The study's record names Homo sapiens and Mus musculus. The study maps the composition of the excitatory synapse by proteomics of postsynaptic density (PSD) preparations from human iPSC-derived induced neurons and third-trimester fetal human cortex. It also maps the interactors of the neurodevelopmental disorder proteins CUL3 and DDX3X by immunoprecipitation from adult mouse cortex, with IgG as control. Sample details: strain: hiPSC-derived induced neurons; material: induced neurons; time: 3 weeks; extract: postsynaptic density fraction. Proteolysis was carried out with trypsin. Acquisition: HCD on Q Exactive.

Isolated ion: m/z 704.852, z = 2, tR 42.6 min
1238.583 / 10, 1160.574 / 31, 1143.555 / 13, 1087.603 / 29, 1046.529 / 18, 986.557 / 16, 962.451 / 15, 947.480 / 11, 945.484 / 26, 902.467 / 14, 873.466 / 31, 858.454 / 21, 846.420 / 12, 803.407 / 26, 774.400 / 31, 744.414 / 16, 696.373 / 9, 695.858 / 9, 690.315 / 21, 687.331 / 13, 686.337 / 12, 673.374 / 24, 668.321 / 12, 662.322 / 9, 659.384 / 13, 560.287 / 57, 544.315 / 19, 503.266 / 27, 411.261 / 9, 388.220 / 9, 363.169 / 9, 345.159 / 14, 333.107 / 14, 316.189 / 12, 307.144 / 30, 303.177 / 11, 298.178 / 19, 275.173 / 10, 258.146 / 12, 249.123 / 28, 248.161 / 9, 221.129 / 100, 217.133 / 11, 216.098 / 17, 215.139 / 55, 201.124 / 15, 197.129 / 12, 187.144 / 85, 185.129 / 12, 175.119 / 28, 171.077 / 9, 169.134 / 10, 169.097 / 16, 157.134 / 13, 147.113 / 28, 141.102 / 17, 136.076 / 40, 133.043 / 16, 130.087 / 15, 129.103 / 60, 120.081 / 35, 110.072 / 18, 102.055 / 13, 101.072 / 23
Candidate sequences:
  TFNTSNALGPVC[+57.0215]K, very strong, 99%
Calculated monoisotopic mass: 1407.6816 Da
Taxon: Homo sapiens
Order not fixed by the main ion series: T1-F2, P10-V11
Peaks accounted for: 221.13 a2; 129.10 y1-H2O; 560.29 y5; 120.08 imm(F); 1160.57 y11; 307.14 y2; 147.11 y1; 249.12 b2; 503.27 y4; 945.48 y9; 673.37 y6; 858.45 y8; 1046.53 y10; 744.41 y7; 133.04 imm(C(cam)); 130.09 y1-NH3; 345.16 b3-H2O; 1143.56 y11-NH3; 363.17 b3